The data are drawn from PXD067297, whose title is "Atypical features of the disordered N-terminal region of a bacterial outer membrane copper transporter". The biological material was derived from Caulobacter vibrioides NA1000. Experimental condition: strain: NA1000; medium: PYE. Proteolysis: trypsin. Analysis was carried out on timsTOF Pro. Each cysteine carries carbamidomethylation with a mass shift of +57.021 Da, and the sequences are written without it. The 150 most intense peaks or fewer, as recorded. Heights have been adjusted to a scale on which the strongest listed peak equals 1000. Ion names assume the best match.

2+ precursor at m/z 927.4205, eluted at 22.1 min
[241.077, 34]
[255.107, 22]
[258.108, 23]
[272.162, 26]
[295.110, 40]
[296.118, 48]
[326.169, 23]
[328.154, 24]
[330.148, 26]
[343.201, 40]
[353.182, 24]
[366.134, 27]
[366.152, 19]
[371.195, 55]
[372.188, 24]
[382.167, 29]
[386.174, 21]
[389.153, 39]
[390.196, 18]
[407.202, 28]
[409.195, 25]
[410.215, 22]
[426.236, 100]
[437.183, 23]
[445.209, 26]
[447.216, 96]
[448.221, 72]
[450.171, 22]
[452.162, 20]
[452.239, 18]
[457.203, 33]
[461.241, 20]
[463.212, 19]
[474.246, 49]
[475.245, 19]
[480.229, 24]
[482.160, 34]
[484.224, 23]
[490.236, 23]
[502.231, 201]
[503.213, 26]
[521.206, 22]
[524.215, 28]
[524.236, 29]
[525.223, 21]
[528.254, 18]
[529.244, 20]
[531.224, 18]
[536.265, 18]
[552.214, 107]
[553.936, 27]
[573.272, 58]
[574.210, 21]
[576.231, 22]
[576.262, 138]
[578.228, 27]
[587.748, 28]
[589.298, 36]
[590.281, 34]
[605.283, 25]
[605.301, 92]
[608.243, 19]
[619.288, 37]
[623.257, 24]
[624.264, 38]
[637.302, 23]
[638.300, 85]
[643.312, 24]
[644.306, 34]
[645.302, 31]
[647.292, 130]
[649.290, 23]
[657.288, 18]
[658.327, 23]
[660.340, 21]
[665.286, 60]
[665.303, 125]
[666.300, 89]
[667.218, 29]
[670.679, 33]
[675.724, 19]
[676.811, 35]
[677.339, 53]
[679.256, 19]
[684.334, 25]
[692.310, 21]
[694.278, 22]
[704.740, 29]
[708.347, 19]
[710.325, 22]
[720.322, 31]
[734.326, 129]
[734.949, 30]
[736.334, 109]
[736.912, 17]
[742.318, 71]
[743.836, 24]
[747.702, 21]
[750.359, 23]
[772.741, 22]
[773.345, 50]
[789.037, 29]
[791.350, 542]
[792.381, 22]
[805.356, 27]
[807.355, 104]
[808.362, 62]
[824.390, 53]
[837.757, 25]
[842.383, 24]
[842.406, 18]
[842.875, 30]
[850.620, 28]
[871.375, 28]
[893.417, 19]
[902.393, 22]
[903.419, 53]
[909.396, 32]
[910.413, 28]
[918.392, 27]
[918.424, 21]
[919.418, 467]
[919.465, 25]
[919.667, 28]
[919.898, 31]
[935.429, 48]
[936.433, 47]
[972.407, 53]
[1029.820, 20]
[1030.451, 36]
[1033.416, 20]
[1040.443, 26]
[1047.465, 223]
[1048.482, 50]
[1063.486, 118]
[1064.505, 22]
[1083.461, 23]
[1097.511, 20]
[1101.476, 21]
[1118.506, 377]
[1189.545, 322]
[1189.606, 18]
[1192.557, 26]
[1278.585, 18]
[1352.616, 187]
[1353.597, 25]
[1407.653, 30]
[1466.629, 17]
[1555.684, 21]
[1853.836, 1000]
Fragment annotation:
390.20: y4+
447.22: y5+
576.26: y6+
647.29: y7+
734.33: y8+
791.35: y9+
919.42: y10+
1047.47: y11+
524.24: y11++
1118.51: y12+
1189.55: y13+
1352.62: y14+
676.81: y14++
742.32: y15++
842.38: y17++
371.20: b4+
502.23: b5+
665.30: b6+
736.33: b7+
807.36: b8+
935.43: b9+
1063.49: b10+
1278.59: b13+
372.19: y4-H2O+
773.35: y9-H2O+
902.39: y10-NH3+
1030.45: y11-NH3+
1101.48: y12-NH3+
1466.63: y15-NH3+
353.18: b4-H2O+
484.22: b5-H2O+
918.39: b9-NH3+
272.16: a3+
637.30: a6+
918.42: p-H2O++
1853.84: p+
258.11: internal-GEA
295.11: internal-MY
437.18: internal-AMYA
666.30: b6+ 13C
808.36: b8+ 13C
936.43: b9+ 13C
Proposed peptide: LGEAMYAAQQGSAEGGDAK (prob. 99%)
Precursor error: +0.2 ppm
Share of listed intensity explained: 61%
Backbone bonds with an ion: 13 of 18
Precursor neutral mass: 1852.826 Da